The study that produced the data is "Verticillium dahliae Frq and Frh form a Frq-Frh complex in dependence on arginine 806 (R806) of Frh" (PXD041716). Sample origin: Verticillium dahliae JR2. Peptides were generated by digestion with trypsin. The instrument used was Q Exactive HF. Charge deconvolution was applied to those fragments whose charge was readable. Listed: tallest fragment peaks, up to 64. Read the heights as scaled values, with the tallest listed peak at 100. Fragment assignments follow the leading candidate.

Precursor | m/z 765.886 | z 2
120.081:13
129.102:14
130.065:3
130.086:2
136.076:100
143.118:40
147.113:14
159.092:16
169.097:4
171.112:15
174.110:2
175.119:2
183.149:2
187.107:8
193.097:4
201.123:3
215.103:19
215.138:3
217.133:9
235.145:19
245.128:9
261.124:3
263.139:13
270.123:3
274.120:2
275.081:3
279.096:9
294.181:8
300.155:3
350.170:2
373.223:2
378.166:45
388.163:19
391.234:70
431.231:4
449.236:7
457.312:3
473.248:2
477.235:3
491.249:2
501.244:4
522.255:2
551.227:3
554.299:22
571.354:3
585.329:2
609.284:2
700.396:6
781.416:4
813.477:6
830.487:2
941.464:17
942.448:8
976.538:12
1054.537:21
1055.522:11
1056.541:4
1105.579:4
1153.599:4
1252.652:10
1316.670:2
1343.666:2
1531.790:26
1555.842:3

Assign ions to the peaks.
- 136.076: immonium Y
- 391.234: y3
- 378.166: b3
- 554.299: y4
- 1054.537: y8
- 215.103: b2
- 388.163: IC[+57.0215]N internal
- 235.145: YV-28 internal
- 941.464: y7
- 129.102: y1-18
- 147.113: y1
- 120.081: immonium F
- 263.139: YV internal
- 217.133: PF-28 internal
- 279.096: DY internal
- 245.128: PF internal
- 294.181: y2
- 187.107: a2
- 449.236: a4
- 1153.599: y9
- 477.235: b4
- 551.227: C[+57.0215]NLY internal
- 275.081: C[+57.0215]N internal
- 261.124: YP internal
- 350.170: a3
- 130.086: y1-17
- 373.223: y3-18
- 1316.670: y10
- 274.120: IC[+57.0215] internal
- 491.249: DYVI internal

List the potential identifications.
VDYVIC[+57.0215]NLYPFK
Conf.: 0.99
Other candidates: n/a